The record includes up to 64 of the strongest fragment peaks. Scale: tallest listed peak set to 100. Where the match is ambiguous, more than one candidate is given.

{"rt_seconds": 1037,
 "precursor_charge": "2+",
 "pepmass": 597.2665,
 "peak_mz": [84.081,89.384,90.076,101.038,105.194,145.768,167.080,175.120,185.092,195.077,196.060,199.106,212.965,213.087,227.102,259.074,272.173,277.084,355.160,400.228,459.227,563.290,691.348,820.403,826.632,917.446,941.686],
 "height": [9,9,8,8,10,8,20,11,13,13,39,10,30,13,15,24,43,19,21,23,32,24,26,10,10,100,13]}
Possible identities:
1. EM(+15.99)PEQYPQR	secure, 99%
Theoretical neutral mass: 1192.5183 Da
Share of listed intensity explained: 58%
Bond coverage: 6 of 8
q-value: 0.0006
Protein match: Ubiquinol-cytochrome-c reductase complex assembly factor 3 (UQCC3, Q148G8)
Residues: 41-49
Taxon: Bos taurus
Observed mass: 1192.518 Da
Order taken from the database: E1-M2, P7-Q8
Matched peaks: 917.446 y(7)+, 459.227 y(7)++, 691.348 y(5)+, 563.290 y(4)+, 259.074 b(2)-H2O+, 400.228 y(3)+, 355.160 internal PEQ, 277.084 b(2)+, 227.102 internal PE, 213.087 b(2)-CH4SO+, 175.120 y(1)+, 820.403 y(6)+, 199.106 internal PE-CO

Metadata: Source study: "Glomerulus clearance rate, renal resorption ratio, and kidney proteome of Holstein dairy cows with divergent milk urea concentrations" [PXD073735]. Sampled organism(s): Bos taurus. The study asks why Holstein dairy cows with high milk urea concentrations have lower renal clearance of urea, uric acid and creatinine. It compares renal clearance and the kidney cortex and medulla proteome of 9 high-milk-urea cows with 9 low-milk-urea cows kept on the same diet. Experimental condition: strain: German Holstein; material: kidney cortex and medulla; medium: total mixed ration, 15% crude protein. The protein sample was treated with trypsin for digestion. Data were collected on Q Exactive HF.